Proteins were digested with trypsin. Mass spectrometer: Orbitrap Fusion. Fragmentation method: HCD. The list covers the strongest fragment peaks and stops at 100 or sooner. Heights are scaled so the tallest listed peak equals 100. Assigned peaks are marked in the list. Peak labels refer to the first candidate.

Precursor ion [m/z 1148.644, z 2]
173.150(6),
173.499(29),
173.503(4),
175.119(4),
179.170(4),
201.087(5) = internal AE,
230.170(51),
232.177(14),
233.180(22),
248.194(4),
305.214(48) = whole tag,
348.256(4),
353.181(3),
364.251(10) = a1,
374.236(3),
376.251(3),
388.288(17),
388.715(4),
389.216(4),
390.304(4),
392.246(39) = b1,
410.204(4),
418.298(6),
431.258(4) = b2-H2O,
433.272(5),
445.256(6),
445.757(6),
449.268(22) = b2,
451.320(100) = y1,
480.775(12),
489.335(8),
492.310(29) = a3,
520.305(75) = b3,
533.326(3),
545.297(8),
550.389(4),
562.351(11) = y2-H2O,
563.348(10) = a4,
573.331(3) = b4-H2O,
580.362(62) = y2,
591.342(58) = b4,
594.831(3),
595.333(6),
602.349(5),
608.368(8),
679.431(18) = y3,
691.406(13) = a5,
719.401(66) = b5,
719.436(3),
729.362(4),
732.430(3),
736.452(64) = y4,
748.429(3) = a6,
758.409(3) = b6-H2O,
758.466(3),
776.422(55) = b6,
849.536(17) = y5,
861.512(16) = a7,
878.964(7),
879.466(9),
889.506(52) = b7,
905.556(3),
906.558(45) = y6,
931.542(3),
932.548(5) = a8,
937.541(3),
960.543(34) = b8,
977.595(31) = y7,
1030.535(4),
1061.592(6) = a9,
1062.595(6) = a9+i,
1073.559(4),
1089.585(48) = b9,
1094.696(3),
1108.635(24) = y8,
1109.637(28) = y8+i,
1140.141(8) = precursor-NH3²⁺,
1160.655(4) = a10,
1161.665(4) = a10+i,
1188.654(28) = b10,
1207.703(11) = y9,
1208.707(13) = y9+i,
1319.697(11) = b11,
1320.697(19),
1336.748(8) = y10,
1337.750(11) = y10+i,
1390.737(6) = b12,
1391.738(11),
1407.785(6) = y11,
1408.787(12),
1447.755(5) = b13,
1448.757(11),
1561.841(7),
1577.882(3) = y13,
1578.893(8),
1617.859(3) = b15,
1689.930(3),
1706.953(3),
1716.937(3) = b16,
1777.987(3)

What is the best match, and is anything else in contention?
1. (tmtpro)-SGAAQGLAEVMAGLGVEK(tmtpro) | confident

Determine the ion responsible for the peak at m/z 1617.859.
The ion b15 gives the peak at m/z 1617.859; it corresponds to the first 15 residues (SGAAQGLAEVMAGLG), charge 1+.

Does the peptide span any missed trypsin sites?
Missed sites: 0.